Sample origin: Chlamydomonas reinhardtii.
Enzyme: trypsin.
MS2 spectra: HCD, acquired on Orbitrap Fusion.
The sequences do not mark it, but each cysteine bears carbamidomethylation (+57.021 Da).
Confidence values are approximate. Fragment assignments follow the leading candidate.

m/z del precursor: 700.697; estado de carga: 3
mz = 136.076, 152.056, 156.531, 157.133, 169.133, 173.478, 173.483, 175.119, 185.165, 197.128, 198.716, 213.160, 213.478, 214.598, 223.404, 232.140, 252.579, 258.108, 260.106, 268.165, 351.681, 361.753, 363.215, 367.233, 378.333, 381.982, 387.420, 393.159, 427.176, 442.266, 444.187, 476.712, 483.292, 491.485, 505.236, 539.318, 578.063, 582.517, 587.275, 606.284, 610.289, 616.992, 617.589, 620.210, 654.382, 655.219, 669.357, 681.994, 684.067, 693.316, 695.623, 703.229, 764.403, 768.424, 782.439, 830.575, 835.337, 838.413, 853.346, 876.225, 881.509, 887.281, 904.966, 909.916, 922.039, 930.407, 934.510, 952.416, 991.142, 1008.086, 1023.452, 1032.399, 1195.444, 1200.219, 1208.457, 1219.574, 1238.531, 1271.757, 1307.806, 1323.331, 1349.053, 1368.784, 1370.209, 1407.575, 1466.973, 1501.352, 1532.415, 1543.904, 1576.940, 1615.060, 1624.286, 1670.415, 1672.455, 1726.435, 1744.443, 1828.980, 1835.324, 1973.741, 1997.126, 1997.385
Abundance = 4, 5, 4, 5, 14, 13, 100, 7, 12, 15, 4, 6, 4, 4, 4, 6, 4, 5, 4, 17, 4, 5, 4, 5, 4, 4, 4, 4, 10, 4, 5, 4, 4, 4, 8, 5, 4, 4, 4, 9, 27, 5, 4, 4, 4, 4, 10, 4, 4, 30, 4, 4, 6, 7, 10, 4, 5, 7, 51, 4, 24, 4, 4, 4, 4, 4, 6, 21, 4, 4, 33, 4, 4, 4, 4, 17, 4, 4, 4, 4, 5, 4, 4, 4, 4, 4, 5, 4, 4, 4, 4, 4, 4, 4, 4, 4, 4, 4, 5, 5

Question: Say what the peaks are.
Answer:
175.119: y1
505.236: y4
606.284: y5
693.316: y6
853.346: y7
427.176: y7^2
952.416: y8
476.712: y8^2
1023.452: y9
1219.574: y11
610.289: y11^2
213.160: b2
654.382: b7
782.439: b9
881.509: b10
835.337: y7-H2O
185.165: a2
258.108: int GEA
268.165: int PVA
367.233: int VPVA

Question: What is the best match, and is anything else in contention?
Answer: LVGEAIAAGVPVAVCSTSNER - secure, 99%

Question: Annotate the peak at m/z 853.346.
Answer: m/z: 853.346 | Ion: y7 | Description: the last 7 residues (CSTSNER), charge 1+

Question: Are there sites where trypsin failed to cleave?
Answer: No missed cleavages.

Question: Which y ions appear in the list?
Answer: y1, y4, y5, y6, y7, y8, y9 and y11.